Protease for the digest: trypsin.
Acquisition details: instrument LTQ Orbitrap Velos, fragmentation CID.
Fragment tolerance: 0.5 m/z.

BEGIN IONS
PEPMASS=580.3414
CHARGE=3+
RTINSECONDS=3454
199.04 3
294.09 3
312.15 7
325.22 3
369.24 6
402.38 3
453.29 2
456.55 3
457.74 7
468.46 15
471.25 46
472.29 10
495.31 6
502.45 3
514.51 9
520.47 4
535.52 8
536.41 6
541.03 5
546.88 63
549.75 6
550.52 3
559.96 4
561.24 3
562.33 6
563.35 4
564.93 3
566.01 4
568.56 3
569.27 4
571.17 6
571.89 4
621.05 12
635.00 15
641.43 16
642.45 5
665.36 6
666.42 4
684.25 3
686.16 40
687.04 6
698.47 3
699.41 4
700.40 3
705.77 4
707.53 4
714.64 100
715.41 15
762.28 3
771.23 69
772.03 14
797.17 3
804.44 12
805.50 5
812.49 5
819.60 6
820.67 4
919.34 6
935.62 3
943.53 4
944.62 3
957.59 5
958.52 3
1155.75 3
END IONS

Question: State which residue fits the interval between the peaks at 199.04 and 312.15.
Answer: Gap 113.11: leucine or isoleucine (L/I), residue mass 113.08.

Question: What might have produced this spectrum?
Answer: TPIGPLKLDYGIPLNK - 0.99

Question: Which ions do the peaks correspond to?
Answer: {"b2": 199.04, "b3": 312.15, "b4": 369.24, "y4-H2O": 453.29, "b9²⁺": 468.46, "y4": 471.25, "y4 iso1": 472.29, "y14³⁺": 514.51, "y15³⁺": 546.88, "b10²⁺": 549.75, "b12²⁺": 635.00, "y6": 641.43, "y6 iso1": 642.45, "y12²⁺": 686.16, "b7": 707.53, "y13²⁺": 714.64, "y14²⁺": 771.23, "y7": 804.44, "y7 iso1": 805.50, "y15²⁺": 819.60, "b9": 935.62, "b11": 1155.75}

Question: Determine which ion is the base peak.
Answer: The peak at m/z 714.64 belongs to y13²⁺, i.e. the last 13 residues (GPLKLDYGIPLNK), charge 2+.

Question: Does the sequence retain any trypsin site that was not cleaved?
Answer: 1, on the C-terminal side of K7.